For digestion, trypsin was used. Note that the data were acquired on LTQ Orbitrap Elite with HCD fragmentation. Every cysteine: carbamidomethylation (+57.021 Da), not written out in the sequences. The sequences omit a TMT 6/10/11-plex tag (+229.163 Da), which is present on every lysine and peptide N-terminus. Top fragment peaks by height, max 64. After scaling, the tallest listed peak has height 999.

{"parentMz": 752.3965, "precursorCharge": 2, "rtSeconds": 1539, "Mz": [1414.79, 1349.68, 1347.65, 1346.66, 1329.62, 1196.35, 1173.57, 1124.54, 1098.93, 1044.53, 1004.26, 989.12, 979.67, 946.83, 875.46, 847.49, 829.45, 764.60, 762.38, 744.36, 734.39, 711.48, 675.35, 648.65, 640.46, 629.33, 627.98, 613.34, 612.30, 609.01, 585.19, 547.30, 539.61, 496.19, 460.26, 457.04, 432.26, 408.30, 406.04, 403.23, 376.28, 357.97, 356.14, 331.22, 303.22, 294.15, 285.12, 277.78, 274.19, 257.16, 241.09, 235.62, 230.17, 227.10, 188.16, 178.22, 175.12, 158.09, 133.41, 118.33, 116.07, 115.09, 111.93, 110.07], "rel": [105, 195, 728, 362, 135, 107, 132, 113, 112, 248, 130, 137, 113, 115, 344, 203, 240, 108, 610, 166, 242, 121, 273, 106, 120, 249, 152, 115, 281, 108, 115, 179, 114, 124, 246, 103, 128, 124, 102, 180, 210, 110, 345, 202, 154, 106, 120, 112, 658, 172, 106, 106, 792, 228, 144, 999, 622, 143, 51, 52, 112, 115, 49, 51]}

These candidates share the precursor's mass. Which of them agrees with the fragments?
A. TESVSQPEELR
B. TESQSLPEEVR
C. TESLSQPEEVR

B, TESQSLPEEVR. The number of matched b and y ions is 6 for A, 13 for B and 10 for C.

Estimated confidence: 99%
Assignments:
* 175.12 = y1
* 274.19 = y2
* 403.23 = y3
* 629.33 = y5
* 829.45 = y7
* 1044.53 = y9
* 1173.57 = y10
* 331.22 = b1
* 460.26 = b2
* 547.30 = b3
* 675.35 = b4
* 762.38 = b5
* 875.46 = b6
* 158.09 = y1-17
* 257.16 = y2-17
* 612.30 = y5-17
* 744.36 = b5-18
* 303.22 = a1
* 432.26 = a2
* 734.39 = a5
* 356.14 = internal-PEE
* 230.17 = cleaved tag